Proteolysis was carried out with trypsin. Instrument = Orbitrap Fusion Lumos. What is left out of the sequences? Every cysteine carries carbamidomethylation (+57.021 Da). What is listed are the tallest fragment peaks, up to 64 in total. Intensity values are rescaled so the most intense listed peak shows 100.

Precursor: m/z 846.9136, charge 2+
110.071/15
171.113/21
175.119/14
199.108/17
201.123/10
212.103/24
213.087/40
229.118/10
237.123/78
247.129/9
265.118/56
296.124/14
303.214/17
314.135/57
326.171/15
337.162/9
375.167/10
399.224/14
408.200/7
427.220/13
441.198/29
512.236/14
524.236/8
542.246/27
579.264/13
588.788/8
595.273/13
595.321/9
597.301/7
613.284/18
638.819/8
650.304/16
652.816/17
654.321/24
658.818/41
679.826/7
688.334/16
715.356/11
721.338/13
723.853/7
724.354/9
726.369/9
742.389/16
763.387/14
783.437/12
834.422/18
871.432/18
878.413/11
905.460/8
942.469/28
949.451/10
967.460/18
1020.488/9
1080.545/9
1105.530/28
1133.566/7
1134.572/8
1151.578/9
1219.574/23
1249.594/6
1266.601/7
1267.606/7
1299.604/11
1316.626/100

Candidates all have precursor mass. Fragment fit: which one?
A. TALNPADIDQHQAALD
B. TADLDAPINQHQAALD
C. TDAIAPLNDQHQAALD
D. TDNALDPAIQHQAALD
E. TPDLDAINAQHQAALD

Option E: TPDLDAINAQHQAALD. Totals of matched b and y ions: 6 for A, 6 for B, 6 for C, 6 for D and 16 for E.

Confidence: near certain
Peak assignments:
110.071	H immonium
171.113	a2
199.108	b2
229.118	y2-H2O
247.129	y2
296.124	b3-H2O
314.135	b3
326.171	internal PDL
337.162	internal AQH
399.224	a4
408.200	internal HQAA
427.220	b4
441.198	internal PDLD
512.236	internal PDLDA
524.236	b5-H2O
542.246	b5
588.788	b11++
595.273	b6-H2O
613.284	b6
652.816	b12++
654.321	y6
679.826	b13-NH3++
688.334	b13++
723.853	b14++
724.354	b14++ M+1
726.369	b7
949.451	y9-H2O
967.460	y9
1080.545	y10
1133.566	y11-H2O
1134.572	y11-H2O M+1
1151.578	y11
1266.601	y12
1267.606	y12 M+1